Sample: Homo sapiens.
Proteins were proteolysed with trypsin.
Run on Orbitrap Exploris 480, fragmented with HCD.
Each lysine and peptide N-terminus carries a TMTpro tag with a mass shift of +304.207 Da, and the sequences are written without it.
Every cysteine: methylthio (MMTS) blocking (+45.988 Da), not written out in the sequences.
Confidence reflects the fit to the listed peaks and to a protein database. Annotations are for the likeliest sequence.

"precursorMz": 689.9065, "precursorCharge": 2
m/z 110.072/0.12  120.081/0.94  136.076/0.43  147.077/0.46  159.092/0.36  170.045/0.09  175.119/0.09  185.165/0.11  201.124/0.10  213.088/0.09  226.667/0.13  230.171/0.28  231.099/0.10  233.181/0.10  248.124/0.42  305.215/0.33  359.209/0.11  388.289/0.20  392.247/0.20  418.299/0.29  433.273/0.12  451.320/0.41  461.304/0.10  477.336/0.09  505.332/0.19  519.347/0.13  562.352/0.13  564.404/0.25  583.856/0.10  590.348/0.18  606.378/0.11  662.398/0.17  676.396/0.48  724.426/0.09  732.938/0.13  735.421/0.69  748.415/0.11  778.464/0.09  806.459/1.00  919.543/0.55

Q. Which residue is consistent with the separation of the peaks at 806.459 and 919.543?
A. Spacing 113.084 -> leucine or isoleucine (L/I), residue mass 113.084.

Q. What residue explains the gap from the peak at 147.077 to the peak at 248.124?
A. The spacing of 101.047 matches threonine (T), whose residue mass is 101.048.

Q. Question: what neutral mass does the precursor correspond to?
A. Using (m/z − 1.00728) × 2, the mass is 1377.798 Da.

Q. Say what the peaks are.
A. 147.077 is y1 +Q, 248.124 is y2 +T, 418.299 is b1 +I, 519.347 is b2 +T, 606.378 is b3 +S, 735.421 is b4 +E, 806.459 is b5 +A, 919.543 is b6 +L, 231.099 is y2-NH3, 778.464 is a5, 305.215 is tag ion

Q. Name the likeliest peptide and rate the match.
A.
1. ITSEALLVTQ, probability 99%

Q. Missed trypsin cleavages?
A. Zero missed sites.